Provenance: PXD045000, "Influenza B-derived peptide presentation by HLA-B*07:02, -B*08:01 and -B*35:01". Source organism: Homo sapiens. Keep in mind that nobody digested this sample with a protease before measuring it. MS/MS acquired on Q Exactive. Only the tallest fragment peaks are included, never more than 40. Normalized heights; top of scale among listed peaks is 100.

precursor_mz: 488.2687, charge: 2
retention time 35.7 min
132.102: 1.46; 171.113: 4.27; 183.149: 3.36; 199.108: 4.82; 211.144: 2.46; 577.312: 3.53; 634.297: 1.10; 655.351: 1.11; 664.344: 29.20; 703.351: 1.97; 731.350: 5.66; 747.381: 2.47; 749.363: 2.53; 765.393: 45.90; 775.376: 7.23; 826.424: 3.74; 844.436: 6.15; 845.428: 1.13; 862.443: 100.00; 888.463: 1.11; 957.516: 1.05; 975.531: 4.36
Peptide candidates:
* IPTSARSML (prob. 99%)
Elemental formula: C41H74N12O13S
Precursor error: +1.0 ppm
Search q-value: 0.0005
Protein match: Transcriptional repressor p66-beta (GATAD2B, Q8WXI9)
Species: Homo sapiens
Measured neutral mass: 974.523 Da
Interpreted peaks: 132.102 [y1] | 171.113 [internal PT-CO] | 183.149 [a2] | 199.108 [internal PT] | 211.144 [b2] | 577.312 [y5] | 664.344 [y6] | 747.381 [y7-H2O] | 765.393 [y7] | 826.424 [b8-H2O] | 844.436 [b8] | 862.443 [y8] | 975.531 [p]